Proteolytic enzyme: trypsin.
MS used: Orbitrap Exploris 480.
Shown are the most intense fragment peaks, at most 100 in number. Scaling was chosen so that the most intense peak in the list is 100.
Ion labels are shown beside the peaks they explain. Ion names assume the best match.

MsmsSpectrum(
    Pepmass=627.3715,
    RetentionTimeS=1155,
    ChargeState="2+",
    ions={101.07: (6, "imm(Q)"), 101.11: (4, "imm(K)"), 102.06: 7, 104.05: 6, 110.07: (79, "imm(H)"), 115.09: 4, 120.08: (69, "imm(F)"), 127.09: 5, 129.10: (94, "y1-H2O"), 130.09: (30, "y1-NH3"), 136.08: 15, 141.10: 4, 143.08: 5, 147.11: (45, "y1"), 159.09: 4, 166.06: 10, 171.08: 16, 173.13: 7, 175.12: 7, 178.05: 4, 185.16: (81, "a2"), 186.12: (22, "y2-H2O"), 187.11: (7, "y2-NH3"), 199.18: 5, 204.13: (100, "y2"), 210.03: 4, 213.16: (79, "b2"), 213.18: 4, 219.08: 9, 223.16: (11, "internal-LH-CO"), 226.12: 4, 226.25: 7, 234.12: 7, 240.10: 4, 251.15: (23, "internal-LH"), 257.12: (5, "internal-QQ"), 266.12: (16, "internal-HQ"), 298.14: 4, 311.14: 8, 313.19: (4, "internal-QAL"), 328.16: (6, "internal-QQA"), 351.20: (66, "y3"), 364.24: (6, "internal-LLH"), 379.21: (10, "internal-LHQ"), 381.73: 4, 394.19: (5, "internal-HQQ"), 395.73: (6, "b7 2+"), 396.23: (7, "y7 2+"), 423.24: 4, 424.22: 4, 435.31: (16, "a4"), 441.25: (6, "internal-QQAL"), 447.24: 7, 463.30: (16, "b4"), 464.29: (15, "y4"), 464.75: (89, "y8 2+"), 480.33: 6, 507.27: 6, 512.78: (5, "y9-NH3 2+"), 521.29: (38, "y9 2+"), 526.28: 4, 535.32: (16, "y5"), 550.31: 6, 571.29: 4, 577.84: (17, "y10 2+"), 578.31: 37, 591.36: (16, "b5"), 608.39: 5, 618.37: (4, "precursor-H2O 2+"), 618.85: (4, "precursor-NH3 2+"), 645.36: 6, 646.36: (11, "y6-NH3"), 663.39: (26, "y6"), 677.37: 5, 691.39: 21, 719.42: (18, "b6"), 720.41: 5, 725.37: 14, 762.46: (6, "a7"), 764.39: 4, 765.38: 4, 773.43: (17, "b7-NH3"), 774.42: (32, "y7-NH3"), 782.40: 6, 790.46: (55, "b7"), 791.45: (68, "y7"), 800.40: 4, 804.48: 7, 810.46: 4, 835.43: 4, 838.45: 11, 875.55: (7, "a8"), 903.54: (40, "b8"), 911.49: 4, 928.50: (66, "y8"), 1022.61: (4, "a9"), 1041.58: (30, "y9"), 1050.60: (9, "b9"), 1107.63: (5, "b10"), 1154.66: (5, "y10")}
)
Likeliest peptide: VLLHQQALFGK (near certain, 99%)
PTMs: none; Molecular formula: C59H96N16O14; Precursor mass error: -0.6 ppm; Explained intensity: 81%; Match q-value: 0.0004; Precursor neutral mass: 1252.728 Da